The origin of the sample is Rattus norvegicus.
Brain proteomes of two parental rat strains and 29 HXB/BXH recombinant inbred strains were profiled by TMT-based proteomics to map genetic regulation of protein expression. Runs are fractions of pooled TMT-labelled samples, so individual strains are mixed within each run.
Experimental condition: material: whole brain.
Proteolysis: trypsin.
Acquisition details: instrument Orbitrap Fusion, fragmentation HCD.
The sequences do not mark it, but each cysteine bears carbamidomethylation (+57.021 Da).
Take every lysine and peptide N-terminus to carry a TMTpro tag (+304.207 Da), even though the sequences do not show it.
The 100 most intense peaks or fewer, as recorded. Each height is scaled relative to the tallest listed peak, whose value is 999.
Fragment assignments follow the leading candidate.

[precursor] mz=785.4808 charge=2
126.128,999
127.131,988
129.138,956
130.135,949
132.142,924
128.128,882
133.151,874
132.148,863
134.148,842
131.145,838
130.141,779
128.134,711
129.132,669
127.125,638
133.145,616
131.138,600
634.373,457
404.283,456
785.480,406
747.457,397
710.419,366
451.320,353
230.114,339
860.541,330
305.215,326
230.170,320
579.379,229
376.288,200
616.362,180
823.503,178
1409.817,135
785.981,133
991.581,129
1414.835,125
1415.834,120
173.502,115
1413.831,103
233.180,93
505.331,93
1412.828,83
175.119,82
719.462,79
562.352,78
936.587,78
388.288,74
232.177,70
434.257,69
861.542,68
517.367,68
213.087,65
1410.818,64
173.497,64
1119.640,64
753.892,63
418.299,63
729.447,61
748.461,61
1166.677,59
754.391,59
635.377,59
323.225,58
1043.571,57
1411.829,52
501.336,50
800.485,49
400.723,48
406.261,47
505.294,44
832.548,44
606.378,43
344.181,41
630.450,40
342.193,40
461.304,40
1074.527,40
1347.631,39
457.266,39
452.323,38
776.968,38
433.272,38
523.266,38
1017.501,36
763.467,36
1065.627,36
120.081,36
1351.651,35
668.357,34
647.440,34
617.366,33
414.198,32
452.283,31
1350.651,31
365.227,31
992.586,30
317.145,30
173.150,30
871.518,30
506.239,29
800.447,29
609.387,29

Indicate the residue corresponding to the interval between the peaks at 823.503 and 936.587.
A difference of 113.084 is observed; it matches leucine or isoleucine (L/I), residue mass 113.084.

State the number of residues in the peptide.
8 residues long.

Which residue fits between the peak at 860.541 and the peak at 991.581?
The peaks are 131.040 apart, matching methionine (M) with residue mass 131.040.

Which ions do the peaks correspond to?
126.128 = reporter; 127.131 = reporter; 129.138 = reporter; 130.135 = reporter; 132.142 = reporter; 128.128 = reporter; 133.151 = reporter; 132.148 = reporter; 134.148 = reporter; 131.145 = reporter; 130.141 = reporter; 128.134 = reporter; 129.132 = reporter; 127.125 = reporter; 133.145 = reporter; 131.138 = reporter; 634.373 = b3; 404.283 = b1; 785.480 = parent^2; 747.457 = b4; 710.419 = y3; 451.320 = y1; 860.541 = b5; 305.215 = intact tag; 579.379 = y2; 376.288 = a1; 616.362 = b3-H2O; 823.503 = y4; 785.981 = parent^2 13C; 991.581 = b6; 505.331 = b2; 719.462 = a4; 562.352 = y2-NH3; 936.587 = y5; 861.542 = b5 13C; 1119.640 = b7; 729.447 = b4-H2O; 748.461 = b4 13C; 1166.677 = y7; 635.377 = b3 13C; 832.548 = a5; 606.378 = a3; 344.181 = internal-TEI; 457.266 = internal-TEII; 452.323 = y1 13C; 776.968 = parent-NH3^2; 1065.627 = y6; 617.366 = b3-H2O 13C; 992.586 = b6 13C

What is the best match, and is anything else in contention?
VTEIIMQK
Confidence in the match: 0.99

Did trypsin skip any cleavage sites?
There are none.

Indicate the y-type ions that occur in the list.
y1, y2, y3, y4, y5, y6 and y7.